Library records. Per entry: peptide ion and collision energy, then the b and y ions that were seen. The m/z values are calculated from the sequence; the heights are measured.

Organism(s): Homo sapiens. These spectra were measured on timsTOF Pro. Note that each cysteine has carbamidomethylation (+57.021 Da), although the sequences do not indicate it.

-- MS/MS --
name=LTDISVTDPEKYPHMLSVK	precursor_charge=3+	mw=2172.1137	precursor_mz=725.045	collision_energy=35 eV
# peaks
330.166=52 b3,
333.213=57 y3,
406.228=49 y7++,
443.250=29 b4,
446.297=23 y4,
530.282=22 b5,
551.807=48 y9++,
577.338=34 y5,
616.329=42 y10++,
629.350=7 b6,
664.855=36 y11++,
714.397=27 y6,
722.369=25 y12++,
730.398=17 b7,
772.893=75 y13++,
811.449=63 y7,
822.427=27 y14++,
845.425=24 b8,
864.419=69 b15++,
865.943=100 y15++,
922.485=28 y16++,
964.477=33 b17++,
974.513=54 y8,
979.998=99 y17++,
1030.522=39 y18++,
1102.608=29 y9,
1231.650=7 y10,
1328.703=23 y11,
1443.730=48 y12

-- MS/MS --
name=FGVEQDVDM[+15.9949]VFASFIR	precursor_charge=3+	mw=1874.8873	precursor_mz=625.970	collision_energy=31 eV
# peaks
433.208=6 b4,
522.303=37 y4,
561.267=16 b5,
593.341=100 y5,
676.294=29 b6,
740.409=82 y6,
839.477=44 y7,
890.389=19 b8,
1037.424=6 b9,
1101.540=6 y9,
1136.493=32 b10

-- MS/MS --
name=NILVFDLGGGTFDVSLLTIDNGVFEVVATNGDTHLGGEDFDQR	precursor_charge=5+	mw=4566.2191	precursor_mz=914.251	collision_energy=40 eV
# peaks
228.134=39 b2,
303.178=100 y2,
341.218=100 b3,
440.287=40 b4,
637.792=42 y11++,
702.382=19 b6,
723.816=47 y13++,
815.466=25 b7,
831.361=53 y15++,
866.364=40 y7,
866.880=13 y16++,
872.488=29 b8,
916.414=91 y17++,
923.385=15 y8,
965.948=44 y18++,
1030.469=73 y19++,
1036.469=13 y9,
1104.004=49 y20++,
1182.049=33 y22++,
1296.583=49 y24++

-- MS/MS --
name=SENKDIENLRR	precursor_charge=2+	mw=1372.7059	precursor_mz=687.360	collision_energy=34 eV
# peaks
331.125=37 b3,
331.220=37 y2,
444.304=64 y3,
558.347=46 y4,
574.247=58 b5,
687.331=100 b6,
687.390=31 y5,
800.474=46 y6,
816.373=11 b7,
915.501=24 y7,
1199.601=73 b10

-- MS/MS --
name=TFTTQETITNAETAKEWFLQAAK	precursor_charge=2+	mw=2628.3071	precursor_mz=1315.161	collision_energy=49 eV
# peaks
417.246=57 y4,
677.398=100 y6,
708.320=27 b6,
863.477=12 y7,
922.452=25 b8,
992.520=27 y8,
1023.499=53 b9,
1120.615=24 y9,
1208.579=11 b11,
1292.700=12 y11,
1492.779=22 y13,
1606.822=12 y14

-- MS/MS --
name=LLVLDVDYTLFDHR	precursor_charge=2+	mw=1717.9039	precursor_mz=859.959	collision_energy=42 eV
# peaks
227.175=38 b2,
312.178=100 y2,
326.244=59 b3,
427.205=31 y3,
439.328=20 b4,
554.355=36 b5,
574.273=8 y4,
653.423=18 b6,
687.357=37 y5,
768.450=38 b7,
788.405=57 y6,
951.468=10 y7,
1066.495=41 y8,
1165.564=74 y9,
1280.591=9 y10,
1393.675=45 y11

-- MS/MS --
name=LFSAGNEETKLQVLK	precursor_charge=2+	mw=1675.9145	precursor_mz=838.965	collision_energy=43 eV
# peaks
260.197=56 y2,
261.160=100 b2,
348.192=96 b3,
487.324=64 y4,
600.408=14 y5,
829.551=14 y7,
958.593=34 y8,
1201.679=77 y10

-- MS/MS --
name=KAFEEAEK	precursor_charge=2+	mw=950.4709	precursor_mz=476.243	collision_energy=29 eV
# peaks
276.155=43 y2,
347.193=47 y3,
347.208=25 b3,
476.235=59 y4,
476.250=23 b4,
605.278=30 y5,
605.293=26 b5,
676.330=30 b6,
752.346=33 y6,
805.373=6 b7,
823.383=100 y7